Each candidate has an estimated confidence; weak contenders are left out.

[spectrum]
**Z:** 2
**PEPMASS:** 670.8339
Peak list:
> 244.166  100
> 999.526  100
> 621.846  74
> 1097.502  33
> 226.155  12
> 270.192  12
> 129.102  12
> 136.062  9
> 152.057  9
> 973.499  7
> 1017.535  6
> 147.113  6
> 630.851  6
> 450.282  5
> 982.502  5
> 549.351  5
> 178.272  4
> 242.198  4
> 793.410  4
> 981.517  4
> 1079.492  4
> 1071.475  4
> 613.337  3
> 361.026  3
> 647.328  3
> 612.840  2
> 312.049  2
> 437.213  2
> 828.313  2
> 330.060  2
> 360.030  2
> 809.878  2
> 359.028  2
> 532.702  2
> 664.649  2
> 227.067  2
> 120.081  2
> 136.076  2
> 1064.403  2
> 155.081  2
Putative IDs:
#1 RIPT(ph)VTFSDPK | confident
Modified residues: phosphorylation on T4
Molecular formula: C57H94N15O20P
Error: -0.4 ppm
Cleavages seen: 5 of 10
Observed mass: 1339.653 Da
Residues the ladder does not order: R1-I2, P3-T4, T6-D9
Fragment matches: y1 at 147.113, y2 at 244.166, y7 at 793.410, y9 at 1071.475, b2 at 270.192, b5 at 647.328, b9 at 1097.502, y1-H2O at 129.102, y2-H2O at 226.155, y9-H3PO4 at 973.499, b4-H3PO4 at 450.282, b5-H3PO4 at 549.351, b9-H3PO4 at 999.526, b9-H2O at 1079.492, a2 at 242.198, prec-H3PO4^2+ at 621.846, F immonium at 120.081

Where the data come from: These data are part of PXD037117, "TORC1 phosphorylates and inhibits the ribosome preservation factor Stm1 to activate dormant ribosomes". The study's record names Saccharomyces cerevisiae and Homo sapiens. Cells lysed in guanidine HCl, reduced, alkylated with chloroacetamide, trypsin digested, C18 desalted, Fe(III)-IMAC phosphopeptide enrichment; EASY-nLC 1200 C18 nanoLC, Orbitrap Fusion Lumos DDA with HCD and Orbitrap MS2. Recorded for this sample: extract: phosphopeptides (Fe(III)-IMAC enrichment). Measurements were performed with Orbitrap Fusion Lumos as the instrument.